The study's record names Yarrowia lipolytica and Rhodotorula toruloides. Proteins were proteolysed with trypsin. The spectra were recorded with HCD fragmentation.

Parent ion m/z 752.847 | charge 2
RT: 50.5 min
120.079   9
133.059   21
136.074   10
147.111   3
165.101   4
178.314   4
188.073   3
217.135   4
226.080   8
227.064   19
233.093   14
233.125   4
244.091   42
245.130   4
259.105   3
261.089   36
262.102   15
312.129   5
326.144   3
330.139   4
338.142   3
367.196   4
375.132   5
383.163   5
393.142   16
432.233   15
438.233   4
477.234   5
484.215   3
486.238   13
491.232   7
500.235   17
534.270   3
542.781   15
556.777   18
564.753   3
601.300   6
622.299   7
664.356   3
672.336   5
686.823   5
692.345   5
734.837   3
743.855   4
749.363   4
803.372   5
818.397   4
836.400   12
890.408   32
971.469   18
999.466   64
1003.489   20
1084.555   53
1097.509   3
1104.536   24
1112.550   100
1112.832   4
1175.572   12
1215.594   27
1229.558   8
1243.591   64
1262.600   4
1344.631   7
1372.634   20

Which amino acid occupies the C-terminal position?
N (asparagine).

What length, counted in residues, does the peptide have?
Peptide length = 12 residues.

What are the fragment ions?
1112.550 (b9); 999.466 (b8); 1243.591 (b10); 1084.555 (a9); 244.091 (y2-H2O); 261.089 (internal ME); 1215.594 (a10); 133.059 (y1); 1372.634 (b11); 556.777 (b9++); 971.469 (a8); 500.235 (b8++); 393.142 (y3); 432.233 (b3); 262.102 (y2); 233.093 (internal ME-CO); 836.400 (b7); 136.074 (Imm-Y); 120.079 (Imm-F); 1229.558 (y10); 1344.631 (a11); 622.299 (b10++); 491.232 (b8-H2O++); 692.345 (b5); 686.823 (b11++); 375.132 (y3-H2O); 818.397 (b7-H2O); 217.135 (internal IM-CO); 749.363 (b6); 245.130 (internal IM); 664.356 (a5); 259.105 (b2-NH3)

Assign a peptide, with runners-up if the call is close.
FQRPYGSYIMEN
Conf.: 99%
Other candidates: none